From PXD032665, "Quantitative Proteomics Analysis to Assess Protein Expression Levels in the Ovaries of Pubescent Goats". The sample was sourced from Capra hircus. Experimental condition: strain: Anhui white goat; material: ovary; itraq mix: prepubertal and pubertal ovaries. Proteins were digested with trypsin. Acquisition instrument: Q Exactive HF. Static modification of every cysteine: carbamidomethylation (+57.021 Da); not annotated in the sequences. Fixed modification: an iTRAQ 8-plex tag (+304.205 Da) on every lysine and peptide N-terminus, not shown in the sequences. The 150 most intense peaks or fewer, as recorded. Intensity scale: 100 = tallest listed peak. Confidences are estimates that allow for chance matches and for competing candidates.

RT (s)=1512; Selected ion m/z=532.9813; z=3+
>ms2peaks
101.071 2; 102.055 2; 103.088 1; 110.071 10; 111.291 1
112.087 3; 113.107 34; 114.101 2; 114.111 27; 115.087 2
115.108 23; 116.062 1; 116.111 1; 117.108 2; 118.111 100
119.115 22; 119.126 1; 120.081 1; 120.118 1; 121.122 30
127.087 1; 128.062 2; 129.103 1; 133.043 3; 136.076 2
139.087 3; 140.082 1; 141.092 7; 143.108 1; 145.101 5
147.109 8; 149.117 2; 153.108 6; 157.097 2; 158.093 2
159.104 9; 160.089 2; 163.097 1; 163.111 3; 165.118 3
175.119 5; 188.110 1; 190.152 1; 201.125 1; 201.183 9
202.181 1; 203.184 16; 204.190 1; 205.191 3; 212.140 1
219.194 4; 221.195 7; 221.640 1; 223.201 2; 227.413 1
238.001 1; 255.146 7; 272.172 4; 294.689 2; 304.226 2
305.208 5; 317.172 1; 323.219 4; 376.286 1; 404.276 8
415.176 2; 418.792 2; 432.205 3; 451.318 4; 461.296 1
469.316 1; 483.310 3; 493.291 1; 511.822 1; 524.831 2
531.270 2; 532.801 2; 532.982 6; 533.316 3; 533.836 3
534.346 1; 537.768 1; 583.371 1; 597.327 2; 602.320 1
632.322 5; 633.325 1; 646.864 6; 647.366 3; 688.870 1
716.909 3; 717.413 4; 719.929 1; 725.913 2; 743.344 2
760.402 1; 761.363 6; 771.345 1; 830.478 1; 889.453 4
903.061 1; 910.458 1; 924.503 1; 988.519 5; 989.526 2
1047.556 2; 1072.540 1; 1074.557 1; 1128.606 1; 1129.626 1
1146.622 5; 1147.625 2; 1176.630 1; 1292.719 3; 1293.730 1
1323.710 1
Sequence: VKETVCPR
Match confidence: high, 99%
Elemental formula: C55[13C]14H121N19[15N]2O19S
Calculated monoisotopic mass: 1595.9279 Da
Share of listed intensity explained: 59%
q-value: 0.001
Ions assigned: 102.055 immonium E, 112.087 immonium R-NH3, 113.107 reporter, 114.111 reporter, 115.108 reporter, 116.111 reporter, 117.108 reporter, 118.111 reporter, 119.115 reporter, 120.118 reporter, 121.122 reporter, 133.043 immonium C(cam), 158.093 y1-NH3, 175.119 y1, 255.146 y2-NH3, 272.172 y2, 376.286 a1, 404.276 b1, 415.176 y3-NH3, 418.792 b2 2+, 432.205 y3, 483.310 b3 2+, 524.831 b4-H2O 2+, 531.270 y4, 532.982 p 3+, 533.316 p 3+ M+1, 583.371 b5 2+, 597.327 y7 2+, 632.322 y5, 633.325 y5 M+1, 743.344 y6-H2O, 761.363 y6, 1176.630 y7-NH3